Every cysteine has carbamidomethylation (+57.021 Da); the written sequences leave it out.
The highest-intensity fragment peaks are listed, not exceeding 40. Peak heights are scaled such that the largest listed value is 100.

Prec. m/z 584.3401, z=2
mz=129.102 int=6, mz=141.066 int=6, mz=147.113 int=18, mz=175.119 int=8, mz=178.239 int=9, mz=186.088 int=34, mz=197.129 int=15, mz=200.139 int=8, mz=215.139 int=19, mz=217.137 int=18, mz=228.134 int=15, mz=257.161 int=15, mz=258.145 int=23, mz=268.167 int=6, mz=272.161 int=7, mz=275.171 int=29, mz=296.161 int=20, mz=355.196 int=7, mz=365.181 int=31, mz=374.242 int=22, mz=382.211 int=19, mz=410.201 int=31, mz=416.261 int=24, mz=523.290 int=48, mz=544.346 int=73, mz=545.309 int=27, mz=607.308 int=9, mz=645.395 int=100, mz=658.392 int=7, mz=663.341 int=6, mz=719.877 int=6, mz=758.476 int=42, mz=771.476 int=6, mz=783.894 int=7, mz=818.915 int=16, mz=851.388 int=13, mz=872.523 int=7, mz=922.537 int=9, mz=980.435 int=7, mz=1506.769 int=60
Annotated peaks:
* 147.113 = y1+ +K
* 275.171 = y2+ +Q
* 374.242 = y3+ +V
* 544.346 = y5+ +GL
* 645.395 = y6+ +T
* 758.476 = y7+ +L
* 872.523 = y8+ +N
* 296.161 = b3+ +[-17.0265]-QLA
* 410.201 = b4+ +N
* 523.290 = b5+ +L
* 129.102 = y1-H2O+
* 257.161 = y2-H2O+
* 258.145 = y2-NH3+
* 607.308 = b6-NH3+
* 663.341 = b7-H2O+
* 197.129 = a2+
* 268.167 = a3+
* 382.211 = a4+
* 186.088 = AN internal
* 200.139 = NL-CO internal
* 215.139 = LT internal
* 228.134 = NL internal
* 272.161 = LTG internal
Candidate sequences:
* [-17.0265]-QLANLTGLVQK | very high, 99%
Mods: cyclisation to pyroglutamate on the N-terminus; Molecular formula: C52H90N14O16; Precursor error: -0.2 ppm; Matched intensity: 69%; Bonds covered: 7 of 10; Observed mass: 1166.666 Da

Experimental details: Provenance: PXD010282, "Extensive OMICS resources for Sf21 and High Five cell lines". The study covers Spodoptera frugiperda and Trichoplusia ni. Conditions of this sample: strain: High Five; material: cells; extract: tryptic peptides, high pH reversed-phase prefractionated; method: MaxQuant Andromeda peak list, HCD FTMS. The protein sample was treated with trypsin for digestion. These are deconvoluted peaks, so an ion of higher charge, the precursor included, can appear at its 1+ m/z.